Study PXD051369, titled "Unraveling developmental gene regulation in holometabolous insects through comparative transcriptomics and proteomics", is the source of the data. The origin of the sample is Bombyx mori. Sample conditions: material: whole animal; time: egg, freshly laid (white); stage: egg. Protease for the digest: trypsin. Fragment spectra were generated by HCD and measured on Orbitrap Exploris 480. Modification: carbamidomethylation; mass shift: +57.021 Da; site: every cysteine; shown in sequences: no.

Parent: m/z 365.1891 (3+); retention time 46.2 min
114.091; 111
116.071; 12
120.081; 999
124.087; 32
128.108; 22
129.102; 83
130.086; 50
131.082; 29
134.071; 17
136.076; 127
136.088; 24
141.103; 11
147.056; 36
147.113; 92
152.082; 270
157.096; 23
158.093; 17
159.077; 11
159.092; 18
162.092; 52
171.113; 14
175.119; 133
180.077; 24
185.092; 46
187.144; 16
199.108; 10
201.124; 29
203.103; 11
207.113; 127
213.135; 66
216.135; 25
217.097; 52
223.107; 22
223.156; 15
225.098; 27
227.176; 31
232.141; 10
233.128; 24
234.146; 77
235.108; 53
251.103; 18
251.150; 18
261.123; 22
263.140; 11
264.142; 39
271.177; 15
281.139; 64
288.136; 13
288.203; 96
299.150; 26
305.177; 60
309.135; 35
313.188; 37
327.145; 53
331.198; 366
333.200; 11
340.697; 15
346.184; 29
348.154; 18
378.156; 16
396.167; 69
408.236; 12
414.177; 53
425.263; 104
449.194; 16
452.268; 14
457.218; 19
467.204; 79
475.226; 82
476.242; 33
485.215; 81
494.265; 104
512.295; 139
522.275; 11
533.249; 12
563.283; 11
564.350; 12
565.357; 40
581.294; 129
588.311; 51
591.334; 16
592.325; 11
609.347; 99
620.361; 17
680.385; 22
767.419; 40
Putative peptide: (+42.01)-HFSAPSHIR
Posterior probability: 85%
Other candidates: n/a
Mods: acetylation on the N-terminus | Molecular formula: C49H72N16O13 | Mass error: -0.9 ppm | Intensity explained: 58% | Source protein: Ribosomal protein L26 (RpL26, Q5UAR3) | Residues: 18-26 | Organism: Bombyx mori
Peaks accounted for: imm(F) at 120.08, a1 at 152.08, y4 at 512.30, y1 at 175.12, internal FS-CO at 207.11, y3 at 425.26, y5 at 609.35, y2 at 288.20, b4 at 485.22, b4-H2O at 467.20, b3-H2O at 396.17, y3^2 at 213.14, y5^2 at 305.18, b3 at 414.18, internal FS at 235.11, b2 at 327.15, internal FS-H2O at 217.10, internal PS at 185.09, y7 at 767.42, b2-H2O at 309.14, internal SA-CO at 131.08, internal SH at 225.10, a2 at 299.15, b1 at 180.08, internal PS-CO at 157.10, y6 at 680.39, a4 at 457.22, internal HI at 251.15, y1-NH3 at 158.09, y5-H2O at 591.33, y6^2 at 340.70, internal HI-CO at 223.16, y2-NH3 at 271.18, y3-NH3 at 408.24, y5-NH3 at 592.33, internal SA at 159.08